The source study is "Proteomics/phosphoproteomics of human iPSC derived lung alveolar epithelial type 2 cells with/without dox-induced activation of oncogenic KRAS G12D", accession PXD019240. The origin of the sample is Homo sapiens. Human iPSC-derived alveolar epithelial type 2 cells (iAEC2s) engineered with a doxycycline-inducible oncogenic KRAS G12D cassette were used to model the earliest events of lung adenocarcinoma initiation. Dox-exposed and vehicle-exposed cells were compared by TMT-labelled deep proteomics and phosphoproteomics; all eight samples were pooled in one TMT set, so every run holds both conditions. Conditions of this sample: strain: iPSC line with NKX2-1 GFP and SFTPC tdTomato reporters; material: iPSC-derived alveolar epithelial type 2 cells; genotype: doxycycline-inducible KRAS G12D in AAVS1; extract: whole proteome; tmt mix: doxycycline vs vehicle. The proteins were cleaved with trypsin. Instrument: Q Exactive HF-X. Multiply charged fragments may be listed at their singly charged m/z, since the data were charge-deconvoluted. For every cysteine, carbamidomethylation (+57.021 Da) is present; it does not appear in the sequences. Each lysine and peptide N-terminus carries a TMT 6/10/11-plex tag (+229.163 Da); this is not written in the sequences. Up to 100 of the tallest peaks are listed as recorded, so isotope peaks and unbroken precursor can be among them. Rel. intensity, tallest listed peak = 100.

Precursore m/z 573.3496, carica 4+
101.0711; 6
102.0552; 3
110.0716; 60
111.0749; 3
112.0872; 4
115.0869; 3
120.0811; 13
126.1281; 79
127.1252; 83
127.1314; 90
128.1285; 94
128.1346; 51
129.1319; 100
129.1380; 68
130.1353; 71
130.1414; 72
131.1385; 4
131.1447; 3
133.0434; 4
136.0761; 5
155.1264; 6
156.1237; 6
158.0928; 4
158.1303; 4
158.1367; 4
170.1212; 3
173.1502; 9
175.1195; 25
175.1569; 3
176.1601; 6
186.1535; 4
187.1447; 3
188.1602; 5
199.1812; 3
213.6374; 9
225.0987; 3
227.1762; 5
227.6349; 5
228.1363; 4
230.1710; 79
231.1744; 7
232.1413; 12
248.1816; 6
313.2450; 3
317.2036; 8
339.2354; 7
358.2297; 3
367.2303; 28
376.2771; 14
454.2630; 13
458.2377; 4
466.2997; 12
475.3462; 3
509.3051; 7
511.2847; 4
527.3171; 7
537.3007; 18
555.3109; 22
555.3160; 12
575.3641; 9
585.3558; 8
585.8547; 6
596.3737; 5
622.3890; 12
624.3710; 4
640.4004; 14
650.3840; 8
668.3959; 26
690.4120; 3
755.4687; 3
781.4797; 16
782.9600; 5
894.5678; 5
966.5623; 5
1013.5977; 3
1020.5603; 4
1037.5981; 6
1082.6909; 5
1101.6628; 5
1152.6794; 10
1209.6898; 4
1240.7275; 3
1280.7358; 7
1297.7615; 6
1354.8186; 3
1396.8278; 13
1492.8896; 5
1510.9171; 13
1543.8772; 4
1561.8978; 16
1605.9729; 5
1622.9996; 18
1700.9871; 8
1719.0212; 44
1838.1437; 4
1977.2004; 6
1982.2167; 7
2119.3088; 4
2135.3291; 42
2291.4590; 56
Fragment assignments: 175.1195 is y_1, 232.1413 is y_2, 458.2377 is y_4, 585.3558 is y_8++, 1297.7615 is y_9, 1396.8278 is y_10, 1622.9996 is y_12, 317.2036 is b_1, 454.2630 is b_2, 227.6349 is b_2++, 555.3109 is b_3, 668.3959 is b_4, 781.4797 is b_5, 894.5678 is b_6, 158.0928 is y_1-NH3, 1152.6794 is y_8-NH3, 1280.7358 is y_9-NH3, 1492.8896 is y_11-NH3, 1605.9729 is y_12-NH3, 537.3007 is b_3-H2O, 650.3840 is b_4-H2O, 527.3171 is a_3, 640.4004 is a_4, 101.0711 is imm. Q, 102.0552 is imm. E, 110.0716 is imm. H, 112.0872 is imm. R-NH3, 230.1710 is whole tag, 126.1281 is tag reporter, 127.1252 is tag reporter, 127.1314 is tag reporter, 128.1285 is tag reporter, 128.1346 is tag reporter, 129.1319 is tag reporter, 129.1380 is tag reporter, 130.1353 is tag reporter, 130.1414 is tag reporter, 131.1385 is tag reporter, 131.1447 is tag reporter, 111.0749 is imm. H isotope, 231.1744 is whole tag isotope, 585.8547 is y_8++ isotope
What it could be:
* SHTILLVQPTKRPEGR | almost certain, 99%
Matched intensity: 70%; Bonds covered: 11 of 15; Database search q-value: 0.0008; Protein match: Enhancer of rudimentary homolog (ERH, P84090); Species: Homo sapiens; Residues whose order the peaks leave open: P9-R12, P13-E14